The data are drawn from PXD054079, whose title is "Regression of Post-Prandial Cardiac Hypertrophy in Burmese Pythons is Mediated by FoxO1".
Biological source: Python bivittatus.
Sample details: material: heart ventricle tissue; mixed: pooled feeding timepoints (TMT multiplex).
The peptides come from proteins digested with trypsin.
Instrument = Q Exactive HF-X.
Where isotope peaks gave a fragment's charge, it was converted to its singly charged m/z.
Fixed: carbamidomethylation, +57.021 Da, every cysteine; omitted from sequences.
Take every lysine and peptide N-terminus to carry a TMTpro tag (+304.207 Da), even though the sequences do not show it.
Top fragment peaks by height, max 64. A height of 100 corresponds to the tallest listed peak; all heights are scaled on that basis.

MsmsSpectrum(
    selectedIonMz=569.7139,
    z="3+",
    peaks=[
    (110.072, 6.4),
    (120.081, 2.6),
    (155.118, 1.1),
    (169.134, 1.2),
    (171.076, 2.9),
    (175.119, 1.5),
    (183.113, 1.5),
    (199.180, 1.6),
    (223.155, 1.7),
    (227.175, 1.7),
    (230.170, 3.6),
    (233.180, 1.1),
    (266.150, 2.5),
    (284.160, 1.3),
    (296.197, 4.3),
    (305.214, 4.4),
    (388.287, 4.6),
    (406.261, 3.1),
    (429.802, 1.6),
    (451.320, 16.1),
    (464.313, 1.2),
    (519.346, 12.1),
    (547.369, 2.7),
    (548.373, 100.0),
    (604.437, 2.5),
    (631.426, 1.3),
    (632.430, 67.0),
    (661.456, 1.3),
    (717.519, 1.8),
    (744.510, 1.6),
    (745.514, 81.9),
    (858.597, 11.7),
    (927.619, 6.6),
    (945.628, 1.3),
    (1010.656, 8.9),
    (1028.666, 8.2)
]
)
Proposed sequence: TLLLLSTIPK (prob. 99%)
Modified residues: only the fixed ones
Elemental formula: C68[13C]14H145N13[15N]4O20
Cleavages seen: 9 of 9
Neutral mass: 1706.120 Da
Fragment assignments:
451.320 → y(1)
548.373 → y(2)
661.456 → y(3)
406.261 → b(1)
519.346 → b(2)
632.430 → b(3)
745.514 → b(4)
858.597 → b(5)
945.628 → b(6)
927.619 → b(6)-H2O
1028.666 → b(7)-H2O
604.437 → a(3)
717.519 → a(4)
199.180 → internal LL-CO
227.175 → internal LL
305.214 → whole tag